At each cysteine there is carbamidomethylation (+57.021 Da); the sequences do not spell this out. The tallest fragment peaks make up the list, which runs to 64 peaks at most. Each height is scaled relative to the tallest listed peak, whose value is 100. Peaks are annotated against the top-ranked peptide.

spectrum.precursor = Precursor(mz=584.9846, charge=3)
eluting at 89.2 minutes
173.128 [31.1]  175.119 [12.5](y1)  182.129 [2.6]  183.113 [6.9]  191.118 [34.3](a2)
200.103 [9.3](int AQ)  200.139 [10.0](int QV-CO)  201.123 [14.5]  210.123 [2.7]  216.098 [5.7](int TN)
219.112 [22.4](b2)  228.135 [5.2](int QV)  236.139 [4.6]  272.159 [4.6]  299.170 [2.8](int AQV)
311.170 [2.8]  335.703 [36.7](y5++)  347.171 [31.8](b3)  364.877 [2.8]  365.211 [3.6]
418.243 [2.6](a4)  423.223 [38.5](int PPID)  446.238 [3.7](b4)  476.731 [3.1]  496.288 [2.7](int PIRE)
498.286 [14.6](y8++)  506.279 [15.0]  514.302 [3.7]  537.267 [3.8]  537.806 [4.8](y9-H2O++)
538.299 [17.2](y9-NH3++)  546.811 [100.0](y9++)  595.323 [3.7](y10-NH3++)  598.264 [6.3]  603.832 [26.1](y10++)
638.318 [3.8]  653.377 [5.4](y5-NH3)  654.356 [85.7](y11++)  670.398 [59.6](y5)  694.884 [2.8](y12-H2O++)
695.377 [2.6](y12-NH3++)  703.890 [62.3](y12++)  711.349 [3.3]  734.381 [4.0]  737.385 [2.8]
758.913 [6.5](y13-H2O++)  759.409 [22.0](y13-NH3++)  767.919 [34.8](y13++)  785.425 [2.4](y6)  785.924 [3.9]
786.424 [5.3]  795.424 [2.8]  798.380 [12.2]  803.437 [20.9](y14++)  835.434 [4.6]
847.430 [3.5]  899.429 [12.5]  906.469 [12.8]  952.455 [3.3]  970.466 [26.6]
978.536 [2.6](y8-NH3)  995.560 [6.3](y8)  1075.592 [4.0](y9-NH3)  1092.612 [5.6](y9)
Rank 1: FAQVTNPPIDPIRER, very strong
Molecular formula: C78H125N23O23; Calculated mass: 1751.9319 Da; Precursor mass error: +0.1 ppm; Intensity explained: 77%; Bond coverage: 10 of 14; Protein's organism: Aquifex aeolicus; Measured neutral mass: 1751.932 Da; Order taken from the database: P8-I9, P11-E14
Probable second peptide in the scan: TVATSIEM[Oxidation]FR, 2+, precursor 585.79. Ions: b2 201.123, b3 272.159, y4 598.264, y5 711.349, y6 798.380, y7 899.429, y8 970.466

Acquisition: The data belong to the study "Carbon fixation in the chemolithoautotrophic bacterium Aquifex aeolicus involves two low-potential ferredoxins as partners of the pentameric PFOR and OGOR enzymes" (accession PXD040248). Sample: Aquifex aeolicus. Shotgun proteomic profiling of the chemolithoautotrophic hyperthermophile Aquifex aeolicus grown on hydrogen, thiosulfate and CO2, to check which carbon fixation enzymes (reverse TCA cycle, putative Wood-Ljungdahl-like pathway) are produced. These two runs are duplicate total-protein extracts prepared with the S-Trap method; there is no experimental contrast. Experimental condition: strain: VF5; material: cells; medium: SME mineral medium with H2/CO2 and thiosulfate; time: late exponential phase; extract: soluble fraction. The protease here was trypsin. Spectra were acquired by HCD fragmentation; the instrument was Q Exactive.